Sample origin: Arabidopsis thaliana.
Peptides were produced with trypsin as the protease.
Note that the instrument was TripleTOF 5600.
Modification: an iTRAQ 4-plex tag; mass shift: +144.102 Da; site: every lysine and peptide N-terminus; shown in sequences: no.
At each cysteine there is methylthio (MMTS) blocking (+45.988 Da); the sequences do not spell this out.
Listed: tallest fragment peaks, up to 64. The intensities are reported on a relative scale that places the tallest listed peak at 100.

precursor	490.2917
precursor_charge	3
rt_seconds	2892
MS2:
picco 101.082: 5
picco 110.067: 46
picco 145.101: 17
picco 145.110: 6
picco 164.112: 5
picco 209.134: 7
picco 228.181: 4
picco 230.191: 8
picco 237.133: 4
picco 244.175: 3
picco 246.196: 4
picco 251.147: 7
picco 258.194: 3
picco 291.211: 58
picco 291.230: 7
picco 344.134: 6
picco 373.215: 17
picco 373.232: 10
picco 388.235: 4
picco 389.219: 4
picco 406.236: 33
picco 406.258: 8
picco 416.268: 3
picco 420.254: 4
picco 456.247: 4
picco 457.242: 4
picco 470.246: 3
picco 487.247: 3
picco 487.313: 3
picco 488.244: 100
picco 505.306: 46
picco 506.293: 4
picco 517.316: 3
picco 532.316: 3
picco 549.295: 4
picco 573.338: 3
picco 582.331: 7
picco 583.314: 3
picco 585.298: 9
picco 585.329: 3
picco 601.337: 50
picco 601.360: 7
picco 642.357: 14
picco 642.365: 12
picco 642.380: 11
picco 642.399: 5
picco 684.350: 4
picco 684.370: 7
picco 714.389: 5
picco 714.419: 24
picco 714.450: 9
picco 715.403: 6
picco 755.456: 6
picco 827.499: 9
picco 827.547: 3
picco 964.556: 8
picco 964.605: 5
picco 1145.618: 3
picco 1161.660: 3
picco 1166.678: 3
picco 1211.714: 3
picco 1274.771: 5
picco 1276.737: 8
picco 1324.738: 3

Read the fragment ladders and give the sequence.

Neutral precursor mass: 1467.853 Da, from m/z 490.2917 at charge 3+.

y ladder, read from the C-terminal end, beginning with water plus a proton (19.018):
y1 291.211: +272.193 = K(+144.10)
y2 406.236: +115.025 = D
y3 505.306: +99.070 = V
y4 642.365: +137.059 = H
y5 755.456: +113.091 = L/I
From: last y ion; to: whole peptide (MH+); difference: 713.40 = a gap (residues unknown)

Beginning at a proton (1.007), read the b ions from the N-terminus:
b1 258.194: +257.187 = L/I with the terminal +144.10
b2 373.215: +115.021 = D
b3 488.244: +115.029 = D
b4 601.337: +113.093 = L/I
b5 714.419: +113.082 = L/I
b6 827.499: +113.080 = L/I
b7 964.556: +137.057 = H
Subtracting water and the last b ion from MH+: 486.29 = a gap (residues unknown)

It matches IDDIIIHVDK, which is 1467.854 Da by calculation. Note that the steps do not separate L from I.

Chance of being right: 99%
Peak labels:
291.211: y1
406.236: y2
505.306: y3
642.365: y4
755.456: y5
258.194: b1
373.215: b2
488.244: b3
601.337: b4
714.419: b5
827.499: b6
964.556: b7
532.316: b8++
388.235: y2-H2O
389.219: y2-NH3
964.605: y7-NH3
470.246: b3-H2O
583.314: b4-H2O
573.338: a4
237.133: int HV
145.110: cleaved tag